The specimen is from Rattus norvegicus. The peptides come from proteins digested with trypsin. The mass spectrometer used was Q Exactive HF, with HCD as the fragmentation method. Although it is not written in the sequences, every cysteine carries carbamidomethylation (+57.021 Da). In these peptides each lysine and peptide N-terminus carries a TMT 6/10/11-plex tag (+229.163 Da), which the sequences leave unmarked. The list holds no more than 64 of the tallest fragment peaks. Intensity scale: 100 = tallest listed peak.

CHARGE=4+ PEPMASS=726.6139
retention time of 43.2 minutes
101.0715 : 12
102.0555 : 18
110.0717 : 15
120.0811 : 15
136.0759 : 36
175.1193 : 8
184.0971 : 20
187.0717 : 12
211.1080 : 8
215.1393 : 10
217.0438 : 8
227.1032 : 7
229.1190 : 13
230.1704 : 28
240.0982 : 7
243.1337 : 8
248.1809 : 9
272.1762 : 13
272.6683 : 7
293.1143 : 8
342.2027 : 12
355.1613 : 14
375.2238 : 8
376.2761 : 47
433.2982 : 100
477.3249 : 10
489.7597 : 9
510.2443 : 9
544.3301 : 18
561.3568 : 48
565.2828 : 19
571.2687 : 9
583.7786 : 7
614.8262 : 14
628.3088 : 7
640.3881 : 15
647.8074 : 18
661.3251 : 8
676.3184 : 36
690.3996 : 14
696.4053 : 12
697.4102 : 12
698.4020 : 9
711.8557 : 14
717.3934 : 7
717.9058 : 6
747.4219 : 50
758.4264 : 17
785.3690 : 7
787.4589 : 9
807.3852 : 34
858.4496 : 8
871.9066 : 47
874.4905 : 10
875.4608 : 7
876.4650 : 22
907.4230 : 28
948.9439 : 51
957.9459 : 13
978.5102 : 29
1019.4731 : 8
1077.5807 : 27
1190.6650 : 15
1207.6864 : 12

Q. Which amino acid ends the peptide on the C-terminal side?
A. Lysine, symbol K.

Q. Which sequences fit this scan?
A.
1) GYDYGPHFQGVYEATLEGEQGK (99%)

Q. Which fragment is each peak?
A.
imm. Q	101.0715
imm. E	102.0555
imm. H	110.0717
imm. F	120.0811
imm. Y	136.0759
EG internal	187.0717
TL internal	215.1393
tag ion	230.1704
LE internal	243.1337
y3-NH3²⁺	272.6683
YE internal	293.1143
y1	376.2761
y2	433.2982
b7²⁺	510.2443
y3-NH3	544.3301
y3	561.3568
b3	565.2828
b8²⁺	583.7786
b9²⁺	647.8074
b10²⁺	676.3184
y4	690.3996
y5	747.4219
b5	785.3690
b12²⁺	807.3852
y6-H2O	858.4496
b13²⁺	871.9066
y6	876.4650
b14²⁺	907.4230
b15-H2O²⁺	948.9439
b15²⁺	957.9459
b7	1019.4731

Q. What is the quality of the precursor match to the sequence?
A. The computed m/z is 726.6118; the error is therefore +2.9 ppm.

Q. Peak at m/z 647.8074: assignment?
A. It is b9²⁺ at m/z 647.8074: the first 9 residues (GYDYGPHFQ), charge 2+.

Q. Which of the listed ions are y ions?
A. y1, y2, y3, y4, y5 and y6.

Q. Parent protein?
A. Fatty acid synthase (Fasn, P12785), residues 999 to 1020.